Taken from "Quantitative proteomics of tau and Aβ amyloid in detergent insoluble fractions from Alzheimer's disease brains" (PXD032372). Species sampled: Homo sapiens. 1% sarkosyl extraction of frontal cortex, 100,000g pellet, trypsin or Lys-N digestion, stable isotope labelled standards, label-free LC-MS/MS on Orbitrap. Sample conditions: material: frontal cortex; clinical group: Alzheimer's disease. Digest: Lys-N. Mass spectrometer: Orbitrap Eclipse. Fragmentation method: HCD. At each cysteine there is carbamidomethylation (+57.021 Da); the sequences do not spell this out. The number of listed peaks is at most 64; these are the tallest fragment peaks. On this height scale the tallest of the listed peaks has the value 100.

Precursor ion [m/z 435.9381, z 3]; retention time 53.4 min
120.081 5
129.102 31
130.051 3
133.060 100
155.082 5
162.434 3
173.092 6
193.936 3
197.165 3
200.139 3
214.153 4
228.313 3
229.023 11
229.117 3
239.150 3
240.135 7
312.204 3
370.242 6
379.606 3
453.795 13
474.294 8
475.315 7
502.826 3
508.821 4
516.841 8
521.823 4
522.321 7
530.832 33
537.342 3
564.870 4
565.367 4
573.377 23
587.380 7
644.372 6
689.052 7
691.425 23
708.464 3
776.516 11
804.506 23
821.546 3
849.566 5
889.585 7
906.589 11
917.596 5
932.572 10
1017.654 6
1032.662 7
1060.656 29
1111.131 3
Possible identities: {"KQIPRILGPGLN": 0.99}
Monoisotopic mass: 1304.7929 Da
Bonds covered: 6 of 11
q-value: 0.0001
Species: Homo sapiens
Neutral mass: 1304.792 Da
Peak labels:
133.06,y1
530.83,b10 2+
1060.66,b10
453.80,b8 2+
906.59,b8
522.32,b10-NH3 2+
587.38,b11 2+
1032.66,a10
240.14,b2-NH3
370.24,b3
155.08,int GP
120.08,b2-H2O 2+
849.57,b7
521.82,b10-H2O 2+
312.20,b5 2+
229.12,y2-NH3
239.15,b2-H2O